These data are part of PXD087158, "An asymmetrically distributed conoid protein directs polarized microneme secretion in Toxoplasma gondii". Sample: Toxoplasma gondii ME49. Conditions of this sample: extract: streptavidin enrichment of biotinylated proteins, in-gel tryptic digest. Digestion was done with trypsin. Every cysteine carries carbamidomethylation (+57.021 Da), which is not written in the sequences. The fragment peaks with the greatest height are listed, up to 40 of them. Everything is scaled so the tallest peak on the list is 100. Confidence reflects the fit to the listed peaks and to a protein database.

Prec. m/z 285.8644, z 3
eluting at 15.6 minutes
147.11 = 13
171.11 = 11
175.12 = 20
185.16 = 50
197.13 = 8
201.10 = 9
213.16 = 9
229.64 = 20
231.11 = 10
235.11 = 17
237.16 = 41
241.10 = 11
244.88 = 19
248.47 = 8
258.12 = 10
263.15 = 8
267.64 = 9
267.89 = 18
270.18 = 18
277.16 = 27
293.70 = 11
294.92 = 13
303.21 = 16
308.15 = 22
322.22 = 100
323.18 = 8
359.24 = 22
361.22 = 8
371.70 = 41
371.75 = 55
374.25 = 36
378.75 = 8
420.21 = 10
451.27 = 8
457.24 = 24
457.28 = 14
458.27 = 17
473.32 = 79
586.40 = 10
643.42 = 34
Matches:
1. LVGIVAKR - 99%
Elemental formula: C39H74N12O9
Precursor error: +1.4 ppm
Explained intensity: 56%
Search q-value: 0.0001
From protein: Heat shock protein (TGME49_251780, A0A125YYP6)
Order taken from the database: none
Fragment matches:
322.22 → y6 2+
473.32 → y4
371.75 → y7 2+
185.16 → a2
237.16 → y4 2+
374.25 → y3
643.42 → y6
175.12 → y1
270.18 → b3
303.21 → y2
171.11 → GI internal
293.70 → y5 2+
586.40 → y5
213.16 → b2